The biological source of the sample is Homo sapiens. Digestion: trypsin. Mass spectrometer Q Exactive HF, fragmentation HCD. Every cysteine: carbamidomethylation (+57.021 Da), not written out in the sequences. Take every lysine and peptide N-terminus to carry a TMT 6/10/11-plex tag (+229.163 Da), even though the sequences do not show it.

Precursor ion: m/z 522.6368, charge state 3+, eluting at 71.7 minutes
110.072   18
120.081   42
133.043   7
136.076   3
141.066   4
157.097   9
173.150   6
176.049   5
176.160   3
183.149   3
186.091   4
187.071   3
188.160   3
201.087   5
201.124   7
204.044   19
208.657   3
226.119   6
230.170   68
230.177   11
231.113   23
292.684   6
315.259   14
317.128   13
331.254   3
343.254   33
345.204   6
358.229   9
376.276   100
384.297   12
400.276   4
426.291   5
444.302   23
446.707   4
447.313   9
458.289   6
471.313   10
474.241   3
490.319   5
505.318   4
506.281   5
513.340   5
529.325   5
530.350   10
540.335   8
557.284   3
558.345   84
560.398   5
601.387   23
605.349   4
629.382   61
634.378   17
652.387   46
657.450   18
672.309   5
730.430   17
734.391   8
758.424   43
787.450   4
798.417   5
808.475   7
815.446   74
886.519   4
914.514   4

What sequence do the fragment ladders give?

With m/z 522.6368 and charge 3+, the precursor has a neutral mass of 1564.889 Da.

Series: y; read from: C-terminus; start: water plus a proton (19.018):
y1 376.276: +357.258 = K(+229.16)
y3 652.387: +276.111 = perhaps E + F (order unknown)
y 808.475: +156.088 = perhaps R, or G + V (order unknown)
Whole peptide (MH+) minus the last y ion: 757.42 = residues left unassigned

Beginning at a proton (1.007), read the b ions from the N-terminus:
b1 343.254: +342.247 = L/I with the terminal +229.16
b2 444.302: +101.048 = T
b3 558.345: +114.043 = N
b4 629.382: +71.037 = A
b5 758.424: +129.042 = E
b6 815.446: +57.022 = G
b7 914.514: +99.068 = V
Last b ion to whole peptide (MH+, less water): 633.37 = residues left unassigned

Combined: LTNAEGV[276.111 Da]K. These steps give only the mass of each gap. L is written for L/I.

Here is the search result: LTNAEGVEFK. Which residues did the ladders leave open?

276.111 Da is EF, whose residues add up to 276.111.
The peptide's calculated mass is 1564.887 Da.

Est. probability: 0.99
Ions assigned: 376.276 -> y1, 652.387 -> y3, 808.475 -> y5, 343.254 -> b1, 444.302 -> b2, 558.345 -> b3, 629.382 -> b4, 758.424 -> b5, 815.446 -> b6, 914.514 -> b7, 634.378 -> y3-H2O, 426.291 -> b2-H2O, 540.335 -> b3-H2O, 798.417 -> b6-NH3, 315.259 -> a1, 530.350 -> a3, 601.387 -> a4, 730.430 -> a5, 787.450 -> a6, 886.519 -> a7, 157.097 -> int(GV), 187.071 -> int(EG), 201.087 -> int(AE), 120.081 -> imm F, 230.170 -> tag ion